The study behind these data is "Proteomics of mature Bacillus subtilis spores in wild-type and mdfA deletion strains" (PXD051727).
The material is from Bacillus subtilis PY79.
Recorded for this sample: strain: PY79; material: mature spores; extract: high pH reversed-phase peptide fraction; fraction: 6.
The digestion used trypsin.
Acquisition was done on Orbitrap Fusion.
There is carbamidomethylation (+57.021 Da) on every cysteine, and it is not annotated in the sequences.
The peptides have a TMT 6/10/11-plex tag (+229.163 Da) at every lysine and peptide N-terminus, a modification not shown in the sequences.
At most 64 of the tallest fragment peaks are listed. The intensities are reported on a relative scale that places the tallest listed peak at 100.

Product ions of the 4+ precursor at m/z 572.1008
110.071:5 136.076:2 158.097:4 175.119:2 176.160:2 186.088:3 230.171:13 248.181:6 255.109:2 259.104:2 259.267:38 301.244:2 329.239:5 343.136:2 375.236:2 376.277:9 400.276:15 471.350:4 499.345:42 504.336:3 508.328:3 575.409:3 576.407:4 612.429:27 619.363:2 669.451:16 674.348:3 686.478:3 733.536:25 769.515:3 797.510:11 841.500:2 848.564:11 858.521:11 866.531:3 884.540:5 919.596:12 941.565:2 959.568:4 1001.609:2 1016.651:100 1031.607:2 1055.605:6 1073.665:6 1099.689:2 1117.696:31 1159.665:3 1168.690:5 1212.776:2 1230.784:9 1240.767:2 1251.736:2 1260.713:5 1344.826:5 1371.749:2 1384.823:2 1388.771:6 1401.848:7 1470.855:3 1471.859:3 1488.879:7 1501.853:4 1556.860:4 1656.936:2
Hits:
- VAVIGQSGNLTPADKK | firm
Monoisotopic mass: 2284.3723 Da | Error: +0.8 ppm | Intensity explained: 74% | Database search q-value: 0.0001 | Organism: Bacillus subtilis | Observed mass: 2284.374 Da
Ions assigned: 376.277 [y1] | 733.536 [y2] | 848.564 [y3] | 919.596 [y4] | 1016.651 [y5] | 1117.696 [y6] | 1230.784 [y7] | 1344.826 [y8] | 1401.848 [y9] | 1488.879 [y10] | 329.239 [b1] | 400.276 [b2] | 499.345 [b3] | 612.429 [b4] | 669.451 [b5] | 797.510 [b6] | 884.540 [b7] | 941.565 [b8] | 1055.605 [b9] | 1168.690 [b10] | 1099.689 [y6-H2O] | 1212.776 [y7-H2O] | 1384.823 [y9-NH3] | 1471.859 [y10-NH3] | 1656.936 [y12-NH3] | 866.531 [b7-H2O] | 1251.736 [b11-H2O] | 301.244 [a1] | 471.350 [a3] | 769.515 [a6] | 186.088 [internal GQ] | 259.104 [internal SGN] | 230.171 [cleaved tag]